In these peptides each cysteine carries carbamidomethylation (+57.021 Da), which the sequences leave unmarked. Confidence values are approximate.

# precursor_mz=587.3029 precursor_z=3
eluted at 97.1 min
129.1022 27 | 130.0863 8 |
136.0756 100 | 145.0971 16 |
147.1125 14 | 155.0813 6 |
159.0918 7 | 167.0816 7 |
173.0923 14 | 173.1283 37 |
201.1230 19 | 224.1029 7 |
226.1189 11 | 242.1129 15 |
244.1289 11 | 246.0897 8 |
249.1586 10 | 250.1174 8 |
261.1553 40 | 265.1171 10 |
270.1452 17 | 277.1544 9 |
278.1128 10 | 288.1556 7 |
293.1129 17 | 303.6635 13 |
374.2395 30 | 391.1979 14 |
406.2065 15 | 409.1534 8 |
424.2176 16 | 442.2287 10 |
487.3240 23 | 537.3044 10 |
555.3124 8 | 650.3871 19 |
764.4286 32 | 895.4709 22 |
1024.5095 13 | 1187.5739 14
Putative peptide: ATSLSIYEMNYLLNK - firm, 99%
PTMs: none
Calculated monoisotopic mass: 1758.8862 Da
Explained intensity: 87%
Bonds covered: 10 of 14
Protein match: CBS domain-containing protein (IGS65_000445, A0AAX1K3D0)
Position in protein: 60-74
Protein's organism: Streptococcus mutans
Order taken from the database: A1-T2, S3-I6
Peak labels:
  129.1022 y1-H2O
  130.0863 y1-NH3
  136.0756 Y immonium
  145.0971 a2
  147.1125 y1
  155.0813 b2-H2O
  173.0923 b2
  173.1283 int. SL-CO
  201.1230 int. SL
  242.1129 b3-H2O
  244.1289 y2-NH3
  246.0897 int. MN
  249.1586 int. IY-CO
  250.1174 int. NY-CO
  261.1553 y2
  265.1171 int. YE-CO
  270.1452 int. SLS-H2O
  277.1544 int. IY
  278.1128 int. NY
  288.1556 int. SLS
  293.1129 int. YE
  374.2395 y3
  391.1979 int. NYL
  409.1534 int. MNY
  442.2287 b5-H2O
  487.3240 y4
  555.3124 b6-H2O
  650.3871 y5
  764.4286 y6
  895.4709 y7
  1024.5095 y8
  1187.5739 y9

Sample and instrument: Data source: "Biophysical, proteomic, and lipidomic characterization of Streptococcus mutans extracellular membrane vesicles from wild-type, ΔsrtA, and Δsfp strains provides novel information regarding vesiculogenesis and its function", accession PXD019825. Sample species: Streptococcus mutans serotype C. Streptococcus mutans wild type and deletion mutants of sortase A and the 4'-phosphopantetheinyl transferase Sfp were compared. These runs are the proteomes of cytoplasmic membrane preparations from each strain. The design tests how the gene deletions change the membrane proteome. Sample conditions: material: cytoplasmic membrane; medium: Terleckyj defined medium; genotype: wild type. Proteins were cut into peptides with trypsin. Instrument: Q Exactive HF.